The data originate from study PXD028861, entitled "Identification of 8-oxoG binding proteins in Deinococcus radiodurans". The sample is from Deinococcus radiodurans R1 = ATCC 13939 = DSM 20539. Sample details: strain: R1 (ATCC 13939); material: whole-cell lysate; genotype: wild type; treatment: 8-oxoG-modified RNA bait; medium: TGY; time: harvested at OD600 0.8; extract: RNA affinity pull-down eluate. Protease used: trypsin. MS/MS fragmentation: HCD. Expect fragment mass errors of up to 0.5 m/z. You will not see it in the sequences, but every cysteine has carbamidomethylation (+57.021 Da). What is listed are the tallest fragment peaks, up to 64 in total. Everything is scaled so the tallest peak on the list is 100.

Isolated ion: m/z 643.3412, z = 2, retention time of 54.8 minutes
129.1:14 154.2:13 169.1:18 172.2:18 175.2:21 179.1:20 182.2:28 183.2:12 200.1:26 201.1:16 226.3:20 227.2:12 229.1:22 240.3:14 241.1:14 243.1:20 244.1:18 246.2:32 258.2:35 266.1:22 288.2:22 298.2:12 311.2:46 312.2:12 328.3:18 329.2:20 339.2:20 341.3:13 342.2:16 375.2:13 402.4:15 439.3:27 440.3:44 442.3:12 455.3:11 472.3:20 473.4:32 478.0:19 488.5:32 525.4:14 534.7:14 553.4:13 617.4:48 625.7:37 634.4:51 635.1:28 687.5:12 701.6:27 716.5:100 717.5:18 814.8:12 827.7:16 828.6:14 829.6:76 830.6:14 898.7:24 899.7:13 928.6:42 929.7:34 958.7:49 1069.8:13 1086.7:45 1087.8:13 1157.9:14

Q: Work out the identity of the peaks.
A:
y1 +R: 175.2
y2 +A: 246.2
y3 +E: 375.2
y4 +L: 488.5
y5 +E: 617.4
y6 +V: 716.5
y7 +I: 829.6
y8 +E: 958.7
y9 +Q: 1086.7
y10 +A: 1157.9
b2 +QA: 200.1
b3 +Q: 328.3
y2-NH3: 229.1
b2-H2O: 182.2
b3-NH3: 311.2
b4-H2O: 439.3
b4-NH3: 440.3
b5-NH3: 553.4
a2: 172.2
parent-H2O^2+: 634.4
y6 iso1: 717.5
y7 iso1: 830.6
y9 iso1: 1087.8

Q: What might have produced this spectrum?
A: QAQEIVELEAR [0.99]